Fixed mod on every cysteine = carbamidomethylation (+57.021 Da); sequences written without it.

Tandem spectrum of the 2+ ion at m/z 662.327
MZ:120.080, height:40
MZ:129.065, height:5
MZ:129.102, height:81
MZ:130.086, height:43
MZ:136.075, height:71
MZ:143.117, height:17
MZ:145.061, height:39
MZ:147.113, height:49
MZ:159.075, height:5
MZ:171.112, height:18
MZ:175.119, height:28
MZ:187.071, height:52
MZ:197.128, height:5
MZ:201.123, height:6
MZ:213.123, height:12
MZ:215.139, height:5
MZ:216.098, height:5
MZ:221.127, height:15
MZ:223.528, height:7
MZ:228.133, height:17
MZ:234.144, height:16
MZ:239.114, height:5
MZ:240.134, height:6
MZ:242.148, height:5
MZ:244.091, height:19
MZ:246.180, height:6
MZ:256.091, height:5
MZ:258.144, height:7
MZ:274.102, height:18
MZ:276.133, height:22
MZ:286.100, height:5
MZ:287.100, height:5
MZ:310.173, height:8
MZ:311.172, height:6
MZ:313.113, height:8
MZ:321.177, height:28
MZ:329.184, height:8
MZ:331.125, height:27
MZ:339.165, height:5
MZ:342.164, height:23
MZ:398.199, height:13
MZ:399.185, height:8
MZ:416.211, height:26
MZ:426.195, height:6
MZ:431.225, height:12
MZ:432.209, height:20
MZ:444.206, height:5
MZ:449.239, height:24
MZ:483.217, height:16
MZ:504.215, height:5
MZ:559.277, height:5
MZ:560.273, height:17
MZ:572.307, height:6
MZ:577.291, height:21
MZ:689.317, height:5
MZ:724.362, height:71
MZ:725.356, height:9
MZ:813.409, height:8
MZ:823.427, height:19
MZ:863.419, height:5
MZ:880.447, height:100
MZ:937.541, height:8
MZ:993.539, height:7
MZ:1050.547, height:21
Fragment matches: 147.113 is y1; 234.144 is y2; 321.177 is y3; 449.239 is y4; 577.291 is y5; 724.362 is y6; 823.427 is y7; 880.447 is y8; 993.539 is y9; 1050.547 is y10; 145.061 is b2; 274.102 is b3; 331.125 is b4; 444.206 is b5; 129.102 is y1-H2O; 130.086 is y1-NH3; 431.225 is y4-H2O; 432.209 is y4-NH3; 559.277 is y5-H2O; 560.273 is y5-NH3; 863.419 is y8-NH3; 256.091 is b3-H2O; 313.113 is b4-H2O; 426.195 is b5-H2O; 483.217 is b6-H2O; 416.211 is a5; 143.117 is GL-CO internal; 159.075 is GE-CO internal; 171.112 is GL internal; 187.071 is GE internal; 216.098 is QS internal; 228.133 is GLG internal; 244.091 is GEG internal; 276.133 is FQ internal; 120.080 is imm(F)
Candidate peptides:
  SGEGLGVFQQSSK, 99%
Modified residues: none
Molecular formula: C56H90N16O21
Monoisotopic mass: 1322.6466 Da
Explained intensity: 74%
Backbone bonds with an ion: 11 of 12
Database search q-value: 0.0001
Protein: Solute carrier family 15 member 4 (Slc15a4, Q91W98)
Organism: Mus musculus

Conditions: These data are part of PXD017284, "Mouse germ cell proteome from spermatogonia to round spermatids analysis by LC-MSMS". Biological source: Mus musculus. The sample: material: male germ cells; fraction: fraction 2. Protease for the digest: trypsin. Instrument = Q Exactive HF; fragmentation = HCD.